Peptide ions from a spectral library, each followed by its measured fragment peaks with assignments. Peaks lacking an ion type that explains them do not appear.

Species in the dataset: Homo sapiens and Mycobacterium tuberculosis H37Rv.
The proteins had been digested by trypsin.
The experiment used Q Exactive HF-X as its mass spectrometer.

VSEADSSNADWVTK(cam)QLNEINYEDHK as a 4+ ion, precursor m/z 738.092
101.071	0.27 imm Q
102.055	0.61 imm E
110.072	0.68 imm H
129.102	0.99 y1-H2O
130.086	0.46 y1-NH3
136.076	0.63 imm Y
147.113	0.65 y1
159.092	0.85 imm W
159.113	0.74 a2
169.097	0.60 b2-H2O
175.071	0.19 internal SS
187.072	0.24 internal AD
187.108	0.73 b2
189.087	0.48 internal SE-CO
199.071	0.25 internal SE-H2O
200.103	0.19 y3^2
217.082	0.79 internal SE
266.162	0.28 y2-H2O
284.172	0.83 y2
287.172	0.16 internal TK(cam)
288.119	0.29 internal SEA
298.140	0.49 b3-H2O
316.149	0.17 b3
399.199	0.21 y3
403.146	0.17 internal SEAD
528.243	0.22 y4
691.305	0.34 y5
794.395	0.17 y12^2
805.348	1.00 y6
836.407	0.20 y13-NH3^2
844.915	0.45 y13^2
894.450	0.42 y14^2
918.432	0.47 y7
987.493	0.39 y15^2
1045.004	0.32 y16^2
1047.476	0.28 y8
1080.522	0.20 y17^2
1161.518	0.52 y9
1274.601	0.35 y10
1385.640	0.16 y11-NH3
1402.666	0.18 y11
Confidence in the match: 0.90

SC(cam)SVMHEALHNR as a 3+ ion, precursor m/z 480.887
102.055	0.20 imm E
104.053	0.13 imm M
110.072	1.00 imm H
133.043	0.18 imm C(cam)
175.119	0.42 y1
213.614	0.13 y3^2
220.075	0.19 a2
230.059	0.10 b2-H2O
248.070	0.31 b2
272.135	0.08 y2-NH3
289.162	0.26 y2
426.220	0.27 y3
438.725	0.61 y7^2
504.245	0.46 y8^2
539.304	0.19 y4
553.779	0.10 y9^2
588.291	0.10 y10-H2O^2
597.295	0.59 y10^2
610.341	0.48 y5
677.311	0.09 y11^2
739.385	0.67 y6
876.444	0.40 y7
1007.482	0.16 y8
Confidence in the match: 0.99